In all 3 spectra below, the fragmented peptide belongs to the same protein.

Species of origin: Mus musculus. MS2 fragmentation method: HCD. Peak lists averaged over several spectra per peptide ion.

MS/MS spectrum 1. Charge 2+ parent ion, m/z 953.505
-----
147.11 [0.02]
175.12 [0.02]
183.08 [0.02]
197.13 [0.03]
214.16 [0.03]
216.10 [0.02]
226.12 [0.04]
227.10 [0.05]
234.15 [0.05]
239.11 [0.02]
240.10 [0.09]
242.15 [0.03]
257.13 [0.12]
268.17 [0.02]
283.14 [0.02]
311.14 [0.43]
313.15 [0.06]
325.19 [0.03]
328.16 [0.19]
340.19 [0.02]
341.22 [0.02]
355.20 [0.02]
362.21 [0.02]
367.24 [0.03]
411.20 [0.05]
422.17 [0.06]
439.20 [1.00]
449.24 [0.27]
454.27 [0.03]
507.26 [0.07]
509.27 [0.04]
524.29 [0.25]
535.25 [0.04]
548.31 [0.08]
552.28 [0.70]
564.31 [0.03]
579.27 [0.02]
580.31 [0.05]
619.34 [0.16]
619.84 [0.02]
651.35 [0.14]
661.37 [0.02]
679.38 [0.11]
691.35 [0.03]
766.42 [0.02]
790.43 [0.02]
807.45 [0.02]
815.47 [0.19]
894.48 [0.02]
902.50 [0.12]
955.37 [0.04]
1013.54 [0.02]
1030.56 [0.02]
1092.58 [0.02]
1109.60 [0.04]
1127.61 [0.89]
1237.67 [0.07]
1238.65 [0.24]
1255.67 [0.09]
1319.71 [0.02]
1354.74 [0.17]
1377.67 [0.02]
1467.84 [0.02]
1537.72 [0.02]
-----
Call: Q[Gln->pyro-Glu]AQQIVQPQSPVAVSQSK - very strong, 99%
Explained peaks: b4 at 439.20, y11 at 1127.61, b5 at 552.28, b3 at 311.14, y4 at 449.24, a5 at 524.29, y12-NH3 at 1238.65, y8 at 815.47, int(AQQ) at 328.16, y13 at 1354.74, y6 at 619.34, b6 at 651.35, int(QQ) at 257.13, y9 at 902.50, y12 at 1255.67, y5 at 548.31, y12-H2O at 1237.67, b4-NH3 at 422.17, int(PQS) at 313.15, int(PQSPVA) at 580.31, a4 at 411.20, y2 at 234.15, int(PQSPV) at 509.27, y11-H2O at 1109.60, b5-NH3 at 535.25, int(QP) at 226.12, int(PVAV) at 367.24, int(QI) at 242.15, int(QI-CO) at 214.16, int(PV) at 197.13, y11^2+ at 564.31, int(VQP) at 325.19, int(PVAVS) at 454.27, b2 at 183.08, y3 at 362.21, int(QIV) at 341.22, a3 at 283.14, y10 at 1030.56, y1 at 147.11, int(PVA) at 268.17, int(SPVA) at 355.20, int(QS) at 216.10, y14 at 1467.84, y10-NH3 at 1013.54

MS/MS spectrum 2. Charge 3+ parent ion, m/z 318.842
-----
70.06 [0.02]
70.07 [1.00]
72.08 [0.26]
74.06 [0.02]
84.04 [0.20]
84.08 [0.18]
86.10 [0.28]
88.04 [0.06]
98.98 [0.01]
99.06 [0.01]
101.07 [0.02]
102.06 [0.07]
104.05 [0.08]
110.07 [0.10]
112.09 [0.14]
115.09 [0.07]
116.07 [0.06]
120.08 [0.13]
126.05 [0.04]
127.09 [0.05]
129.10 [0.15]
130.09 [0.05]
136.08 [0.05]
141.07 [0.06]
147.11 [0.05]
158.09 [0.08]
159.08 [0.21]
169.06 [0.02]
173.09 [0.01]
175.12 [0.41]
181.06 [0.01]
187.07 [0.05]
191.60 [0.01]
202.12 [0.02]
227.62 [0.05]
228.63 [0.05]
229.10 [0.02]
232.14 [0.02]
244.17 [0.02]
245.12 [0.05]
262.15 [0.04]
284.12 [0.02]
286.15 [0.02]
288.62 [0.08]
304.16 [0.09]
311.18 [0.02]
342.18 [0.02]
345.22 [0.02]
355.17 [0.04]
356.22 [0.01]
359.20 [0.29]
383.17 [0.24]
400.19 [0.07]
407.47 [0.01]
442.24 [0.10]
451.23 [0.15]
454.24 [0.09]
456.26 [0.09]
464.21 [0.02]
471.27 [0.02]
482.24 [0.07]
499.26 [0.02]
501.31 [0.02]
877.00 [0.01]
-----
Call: QDRVPPSR - very strong, 99%
Explained peaks: imm. P at 70.07, y1 at 175.12, y3 at 359.20, imm. V at 72.08, b3-NH3 at 383.17, imm. Q-NH3 at 84.04, imm. R-NH3 at 112.09, y4 at 456.26, y1-NH3 at 158.09, b3 at 400.19, b4-NH3 at 482.24, imm. D at 88.04, y4^2+ at 228.63, y2-NH3 at 245.12, y2 at 262.15, a1 at 101.07, b4 at 499.26, y3-NH3 at 342.18, a4 at 471.27, y6^2+ at 356.22, b3-H2O^2+ at 191.60

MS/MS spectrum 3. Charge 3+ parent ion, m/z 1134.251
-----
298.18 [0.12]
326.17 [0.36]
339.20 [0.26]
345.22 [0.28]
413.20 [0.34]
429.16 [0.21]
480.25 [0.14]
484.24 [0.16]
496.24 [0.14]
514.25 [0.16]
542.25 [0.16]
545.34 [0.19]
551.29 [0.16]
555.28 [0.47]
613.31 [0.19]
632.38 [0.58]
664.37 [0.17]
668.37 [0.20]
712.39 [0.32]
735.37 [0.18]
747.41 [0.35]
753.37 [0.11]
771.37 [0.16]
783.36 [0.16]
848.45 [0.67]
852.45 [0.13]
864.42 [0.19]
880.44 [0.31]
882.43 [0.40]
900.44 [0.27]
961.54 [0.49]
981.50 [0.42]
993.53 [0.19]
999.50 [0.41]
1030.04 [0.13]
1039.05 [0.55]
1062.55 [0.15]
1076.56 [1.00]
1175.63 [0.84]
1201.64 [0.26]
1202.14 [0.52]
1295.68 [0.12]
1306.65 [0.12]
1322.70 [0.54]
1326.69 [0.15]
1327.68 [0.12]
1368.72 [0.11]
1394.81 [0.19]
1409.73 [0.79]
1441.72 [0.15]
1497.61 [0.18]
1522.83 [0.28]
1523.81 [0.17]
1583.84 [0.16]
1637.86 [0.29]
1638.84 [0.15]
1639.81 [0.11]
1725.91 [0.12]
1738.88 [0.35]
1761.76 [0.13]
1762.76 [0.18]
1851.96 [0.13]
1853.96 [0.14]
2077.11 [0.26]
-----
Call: ESAPISDTVVPEVPQLTDLSFVDITDSSIGLR - very strong, 99%
Explained peaks: y10 at 1076.56, y11 at 1175.63, y13 at 1409.73, y8 at 848.45, y6 at 632.38, y19^2+ at 1039.05, y12 at 1322.70, y22^2+ isotope at 1202.14, y9 at 961.54, int(PQLTD) at 555.28, b10-H2O at 981.50, b10 at 999.50, b9-H2O at 882.43, int(VPE) at 326.17, y16 at 1738.88, y7 at 747.41, int(PISD) at 413.20, y15 at 1637.86, y14 at 1522.83, y3 at 345.22, b9 at 900.44, int(PQL) at 339.20, y19 at 2077.11, y22^2+ at 1201.64, int(PQLTDL) at 668.37, y5 at 545.34, y14 isotope at 1523.81, int(PEVPQL) at 664.37, int(PEVPQ) at 551.29, int(PISDT) at 514.25, b8-H2O at 783.36, y30-H2O^2+ at 1583.84, y15 isotope at 1638.84, b5-H2O at 480.25, y19-H2O^2+ at 1030.04, y17 at 1851.96, int(PIS) at 298.18, b13-H2O at 1306.65

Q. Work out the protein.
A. Fibronectin (Fn1, P11276).